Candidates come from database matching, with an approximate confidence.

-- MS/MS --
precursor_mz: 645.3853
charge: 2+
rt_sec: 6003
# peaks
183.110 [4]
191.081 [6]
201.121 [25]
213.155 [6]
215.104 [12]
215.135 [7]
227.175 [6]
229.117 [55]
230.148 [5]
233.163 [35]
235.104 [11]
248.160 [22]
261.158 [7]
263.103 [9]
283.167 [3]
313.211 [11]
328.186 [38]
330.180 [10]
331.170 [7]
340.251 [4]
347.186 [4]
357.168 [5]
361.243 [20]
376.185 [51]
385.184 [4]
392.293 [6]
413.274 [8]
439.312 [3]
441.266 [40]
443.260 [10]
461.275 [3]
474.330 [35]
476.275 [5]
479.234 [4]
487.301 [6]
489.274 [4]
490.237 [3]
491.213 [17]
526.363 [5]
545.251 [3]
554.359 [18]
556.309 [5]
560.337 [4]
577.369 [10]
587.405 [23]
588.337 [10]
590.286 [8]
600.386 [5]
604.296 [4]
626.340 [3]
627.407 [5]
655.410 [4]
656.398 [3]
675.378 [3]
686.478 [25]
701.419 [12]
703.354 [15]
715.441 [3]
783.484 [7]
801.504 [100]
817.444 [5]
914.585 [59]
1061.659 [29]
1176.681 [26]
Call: LDFIDVLLLTK [almost certain, 99%]
Modifications: none; Monoisotopic mass: 1288.7642 Da; Intensity explained: 74%; Backbone bonds with an ion: 9 of 10; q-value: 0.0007; Precursor neutral mass: 1288.756 Da
Fragment ions: 801.504 (y7), 914.585 (y8), 229.117 (b2), 376.185 (b3), 441.266 (int(IDVL)), 328.186 (int(IDV)), 474.330 (y4), 233.163 (int(FI-28)), 1061.659 (y9), 1176.681 (y10), 686.478 (y6), 201.121 (a2), 587.405 (y5), 248.160 (y2), 361.243 (y3), 491.213 (int(DFID)), 703.354 (b6), 235.104 (int(DF-28)), 263.103 (int(DF)), 261.158 (int(FI)), 783.484 (y7-18), 227.175 (int(LL)), 230.148 (y2-18), 604.296 (b5), 489.274 (b4), 461.275 (a4)

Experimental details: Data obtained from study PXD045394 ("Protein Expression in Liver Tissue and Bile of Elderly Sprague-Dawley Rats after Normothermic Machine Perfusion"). This sample is of Rattus norvegicus origin. Sample conditions: strain: Sprague-Dawley; material: liver tissue. Protein cleavage by trypsin. Instrument used: impact II.